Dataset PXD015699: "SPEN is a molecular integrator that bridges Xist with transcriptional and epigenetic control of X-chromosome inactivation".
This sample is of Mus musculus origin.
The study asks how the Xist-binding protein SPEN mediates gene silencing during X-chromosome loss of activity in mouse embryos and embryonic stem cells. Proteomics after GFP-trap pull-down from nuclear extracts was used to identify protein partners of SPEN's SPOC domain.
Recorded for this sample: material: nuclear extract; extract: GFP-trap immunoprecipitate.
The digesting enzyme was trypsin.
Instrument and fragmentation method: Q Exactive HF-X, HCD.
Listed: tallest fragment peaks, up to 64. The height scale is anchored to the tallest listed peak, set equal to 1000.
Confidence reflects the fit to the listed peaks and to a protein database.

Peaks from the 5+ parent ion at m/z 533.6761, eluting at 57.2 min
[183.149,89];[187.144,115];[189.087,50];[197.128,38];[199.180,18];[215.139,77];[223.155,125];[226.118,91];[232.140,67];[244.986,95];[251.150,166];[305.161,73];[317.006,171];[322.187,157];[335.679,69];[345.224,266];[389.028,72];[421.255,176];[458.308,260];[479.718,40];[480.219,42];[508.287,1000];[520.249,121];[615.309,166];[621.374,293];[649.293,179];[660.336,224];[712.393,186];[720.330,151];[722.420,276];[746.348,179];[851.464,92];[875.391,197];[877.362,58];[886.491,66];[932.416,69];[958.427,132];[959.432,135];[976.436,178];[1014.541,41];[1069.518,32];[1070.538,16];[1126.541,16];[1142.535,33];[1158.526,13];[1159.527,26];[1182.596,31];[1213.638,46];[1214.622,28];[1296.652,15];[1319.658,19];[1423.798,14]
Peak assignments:
886.49 → y7
1014.54 → y8 +Q
1213.64 → y10 +AQ
1423.80 → y12 +PI
712.39 → y12++
508.29 → y13+++ +V
520.25 → b4
649.29 → b5 +E
720.33 → b6 +A
Assignment: RTFDEAASTYVPIAQQVEAFHKR
Estimated confidence: fairly confident, 90%
Formula: C119H182N34O36
Error: -0.6 ppm
Share of listed intensity explained: 29%
Bond coverage: 8 of 22
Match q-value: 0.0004
Source protein: Targeting protein for Xklp2 (Tpx2, A2APB8)
Species: Mus musculus
Order taken from the database: R1-D4, A7-Y10, P12-I13, A14-Q15, V17-R23
Apparently also in the isolation window: ISREEMETLSVFR (3+, m/z 532.94): y2 322.19, y3 421.26, b5 615.31, y5 621.37, y6 722.42, b6 746.35, y7 851.46, b7 875.39, b8 976.44